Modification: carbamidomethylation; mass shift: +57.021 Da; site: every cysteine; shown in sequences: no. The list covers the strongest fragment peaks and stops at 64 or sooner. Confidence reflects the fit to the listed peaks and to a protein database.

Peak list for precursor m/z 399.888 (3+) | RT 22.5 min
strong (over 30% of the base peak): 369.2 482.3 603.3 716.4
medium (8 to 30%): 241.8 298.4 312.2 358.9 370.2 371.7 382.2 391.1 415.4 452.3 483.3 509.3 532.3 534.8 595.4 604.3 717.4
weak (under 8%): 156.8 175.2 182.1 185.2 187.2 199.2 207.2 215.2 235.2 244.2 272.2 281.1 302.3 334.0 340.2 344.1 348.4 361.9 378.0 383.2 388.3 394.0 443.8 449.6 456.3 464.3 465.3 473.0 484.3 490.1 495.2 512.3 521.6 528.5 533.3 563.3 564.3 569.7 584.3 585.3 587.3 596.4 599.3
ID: RPDYALLGHR (secure, 99%)
PTMs: none
Molecular formula: C53H84N18O14
Share of listed intensity explained: 64%
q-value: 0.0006
Species: Homo sapiens
Stretches of unproven order: R1-Y4, L7-G8
Fragment ions:
y1	175.2
y2	312.2
y4	482.3
y4²⁺	241.8
y5	595.4
y5²⁺	298.4
b4	532.3
b5	603.3
b6	716.4
b6²⁺	358.9
y4-NH3	465.3
b5-H2O	585.3
y3 or b3	369.2
y7²⁺ or b7²⁺	415.4
y4 M+1	483.3
b4 M+1	533.3
y5 M+1	596.4
b5 M+1	604.3
b6 M+1	717.4

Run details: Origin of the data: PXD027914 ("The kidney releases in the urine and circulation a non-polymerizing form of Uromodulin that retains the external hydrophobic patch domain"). Organism of origin: Homo sapiens. Sample conditions: method: Orbitrap Fusion Lumos, trypsin digest, CID. Enzymatic digestion was performed using trypsin. Fragmentation was done with CID. Expect fragment mass errors of up to 0.5 m/z.